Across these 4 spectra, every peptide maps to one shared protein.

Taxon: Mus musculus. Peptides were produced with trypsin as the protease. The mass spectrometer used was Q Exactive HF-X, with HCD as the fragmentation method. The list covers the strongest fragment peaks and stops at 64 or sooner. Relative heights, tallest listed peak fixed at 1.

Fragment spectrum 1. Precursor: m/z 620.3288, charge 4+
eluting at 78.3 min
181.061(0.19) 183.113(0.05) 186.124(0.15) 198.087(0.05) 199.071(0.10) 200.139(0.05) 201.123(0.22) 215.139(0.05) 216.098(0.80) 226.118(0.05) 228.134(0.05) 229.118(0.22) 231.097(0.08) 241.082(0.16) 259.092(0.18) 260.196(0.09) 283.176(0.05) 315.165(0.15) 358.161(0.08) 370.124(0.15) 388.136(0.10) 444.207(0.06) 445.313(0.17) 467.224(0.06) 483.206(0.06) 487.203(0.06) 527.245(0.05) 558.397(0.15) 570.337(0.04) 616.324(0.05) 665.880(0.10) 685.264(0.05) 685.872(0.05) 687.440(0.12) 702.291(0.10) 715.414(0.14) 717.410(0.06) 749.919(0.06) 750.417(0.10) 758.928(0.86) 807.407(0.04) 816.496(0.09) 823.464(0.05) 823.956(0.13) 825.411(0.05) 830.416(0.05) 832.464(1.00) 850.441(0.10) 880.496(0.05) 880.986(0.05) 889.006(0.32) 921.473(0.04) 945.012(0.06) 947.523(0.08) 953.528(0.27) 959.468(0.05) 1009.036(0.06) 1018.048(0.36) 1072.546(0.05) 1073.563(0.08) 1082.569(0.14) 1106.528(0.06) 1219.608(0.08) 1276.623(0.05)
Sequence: SQVEEELFSVRVQMEELGKLK [0.99]
Ion assignments: y(14)^2+ at 832.464, y(13)^2+ at 758.928, b(2) at 216.098, y(17)^2+ at 1018.048, y(15)^2+ at 889.006, y(16)^2+ at 953.528, VE internal at 229.118, VE-CO internal at 201.123, EE internal at 259.092, y(4) at 445.313, EE-H2O internal at 241.082, y(5) at 558.397, GK internal at 186.124, EEE-H2O internal at 370.124, b(3) at 315.165, y(12)^2+ at 715.414, y(18)^2+ at 1082.569, y(14)-NH3^2+ at 823.956, y(6) at 687.440, b(2)-NH3 at 199.071, y(13)-NH3^2+ at 750.417, y(11)^2+ at 665.880, b(6) at 702.291, EEE internal at 388.136, y(2) at 260.196, y(18)-H2O^2+ at 1073.563, EE-CO internal at 231.097, y(8) at 947.523, VEE internal at 358.161, y(16)-NH3^2+ at 945.012, y(17)-H2O^2+ at 1009.036, y(13)-H2O^2+ at 749.919, VEEE internal at 487.203, b(4) at 444.207, y(15)-NH3^2+ at 880.496, b(2)-H2O at 198.087, b(6)-NH3 at 685.264, y(14)-H2O^2+ at 823.464, QV-CO internal at 200.139, QV internal at 228.134

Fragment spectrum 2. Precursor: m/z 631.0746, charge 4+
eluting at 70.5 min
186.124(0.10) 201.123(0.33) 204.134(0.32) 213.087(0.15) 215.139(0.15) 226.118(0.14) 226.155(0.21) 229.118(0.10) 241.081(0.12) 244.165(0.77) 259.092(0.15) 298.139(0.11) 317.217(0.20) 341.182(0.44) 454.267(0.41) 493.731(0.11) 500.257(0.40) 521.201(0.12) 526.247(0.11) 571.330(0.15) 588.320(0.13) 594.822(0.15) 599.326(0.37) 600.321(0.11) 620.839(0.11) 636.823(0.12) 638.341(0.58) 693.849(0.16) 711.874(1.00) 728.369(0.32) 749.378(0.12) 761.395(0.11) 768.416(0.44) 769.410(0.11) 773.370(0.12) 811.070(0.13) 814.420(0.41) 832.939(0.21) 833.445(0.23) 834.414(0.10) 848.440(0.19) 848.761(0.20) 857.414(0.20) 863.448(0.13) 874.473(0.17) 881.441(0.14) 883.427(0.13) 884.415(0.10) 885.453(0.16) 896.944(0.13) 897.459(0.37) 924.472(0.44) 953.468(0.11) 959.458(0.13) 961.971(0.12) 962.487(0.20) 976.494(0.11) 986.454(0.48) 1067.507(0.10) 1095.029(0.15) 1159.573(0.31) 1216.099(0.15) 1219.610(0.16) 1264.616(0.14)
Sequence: QRSQVEEELFSVRVQMEELGK [0.99]
Ion assignments: y(12)^2+ at 711.874, y(11)^2+ at 638.341, b(8) at 986.454, y(13)^2+ at 768.416, b(4) at 500.257, b(5) at 599.326, y(15)^2+ at 897.459, VE-CO internal at 201.123, b(6) at 728.369, y(2) at 204.134, b(19)^2+ at 1159.573, y(14)^2+ 13C at 833.445, y(14)^2+ at 832.939, y(3) at 317.217, b(7) at 857.414, EE internal at 259.092, y(10)^2+ at 594.822, a(5) at 571.330, y(16)^2+ at 961.971, EE-H2O internal at 241.081, y(16)-NH3^2+ at 953.468, b(8)^2+ at 493.731, y(2)-H2O at 186.124, VE internal at 229.118

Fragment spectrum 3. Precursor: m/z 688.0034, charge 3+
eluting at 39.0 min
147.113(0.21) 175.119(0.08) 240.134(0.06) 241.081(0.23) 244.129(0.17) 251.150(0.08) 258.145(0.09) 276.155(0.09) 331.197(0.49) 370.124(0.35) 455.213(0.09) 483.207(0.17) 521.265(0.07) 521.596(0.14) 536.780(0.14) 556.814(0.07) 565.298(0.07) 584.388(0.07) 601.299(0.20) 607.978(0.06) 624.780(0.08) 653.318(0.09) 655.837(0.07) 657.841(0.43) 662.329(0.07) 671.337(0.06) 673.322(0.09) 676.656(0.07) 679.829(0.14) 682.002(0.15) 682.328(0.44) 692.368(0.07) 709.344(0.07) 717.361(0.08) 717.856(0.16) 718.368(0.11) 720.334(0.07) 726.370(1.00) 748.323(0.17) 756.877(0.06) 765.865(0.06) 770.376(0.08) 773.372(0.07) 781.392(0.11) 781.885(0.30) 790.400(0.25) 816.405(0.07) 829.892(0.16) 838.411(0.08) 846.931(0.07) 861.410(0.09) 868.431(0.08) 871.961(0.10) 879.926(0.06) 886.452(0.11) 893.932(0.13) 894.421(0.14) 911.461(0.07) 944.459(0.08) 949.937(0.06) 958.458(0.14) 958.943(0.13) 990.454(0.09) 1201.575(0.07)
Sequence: (-17.03)-QEELQHLEQQRQQQEK [0.99]
Ion assignments: y(11)^2+ at 726.370, precursor-NH3^3+ at 682.328, y(10)^2+ at 657.841, b(3) at 370.124, y(12)-NH3^2+ at 781.885, y(12)^2+ at 790.400, b(2) at 241.081, y(1) at 147.113, y(9)^2+ at 601.299, b(6) at 748.323, b(4) at 483.207, y(11)-NH3^2+ at 717.856, b(13)^2+ at 829.892, precursor-H2O^3+ at 682.002, y(8)^2+ at 536.780, b(15)^2+ at 958.458, b(14)^2+ at 893.932, y(12)-H2O^2+ at 781.392, b(7) at 861.410, b(8) at 990.454, a(4) at 455.213, y(2) at 276.155, y(2)-H2O at 258.145, HL internal at 251.150, y(11)-H2O^2+ at 717.361, y(14)^2+ at 911.461, y(13)^2+ at 846.931, a(6) at 720.334, y(9) at 1201.575, y(14)^3+ at 607.978, b(15)-NH3^2+ at 949.937, b(12)^2+ at 765.865

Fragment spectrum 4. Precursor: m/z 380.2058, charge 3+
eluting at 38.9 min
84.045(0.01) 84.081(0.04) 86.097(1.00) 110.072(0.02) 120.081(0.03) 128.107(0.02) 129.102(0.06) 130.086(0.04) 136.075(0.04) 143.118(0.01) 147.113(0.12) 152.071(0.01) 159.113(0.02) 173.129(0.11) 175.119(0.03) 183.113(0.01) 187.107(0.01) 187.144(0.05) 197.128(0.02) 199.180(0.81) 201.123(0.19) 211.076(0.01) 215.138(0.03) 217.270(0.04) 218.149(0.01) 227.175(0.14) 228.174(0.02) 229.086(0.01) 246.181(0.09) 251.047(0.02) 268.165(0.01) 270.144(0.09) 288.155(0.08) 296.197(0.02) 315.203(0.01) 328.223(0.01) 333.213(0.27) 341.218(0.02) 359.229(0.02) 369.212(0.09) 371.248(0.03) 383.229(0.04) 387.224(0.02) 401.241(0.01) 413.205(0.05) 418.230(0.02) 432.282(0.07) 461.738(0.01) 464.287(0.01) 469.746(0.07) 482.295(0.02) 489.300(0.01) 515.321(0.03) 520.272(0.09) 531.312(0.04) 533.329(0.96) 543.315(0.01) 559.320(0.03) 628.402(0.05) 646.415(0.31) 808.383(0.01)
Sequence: VTIYEAMRR [0.98]
Ion assignments: L/I immonium at 86.097, b(2) at 201.123, a(2) at 173.129, y(8)^2+ at 520.272, y(7)^2+ at 469.746, y(6)^2+ at 413.205, Y immonium at 136.075, y(1) at 175.119, b(3)-H2O at 296.197, b(7) at 808.383, b(2)-H2O at 183.113, E-H2O immonium at 84.045

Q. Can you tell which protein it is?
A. Plectin (Plec, Q9QXS1).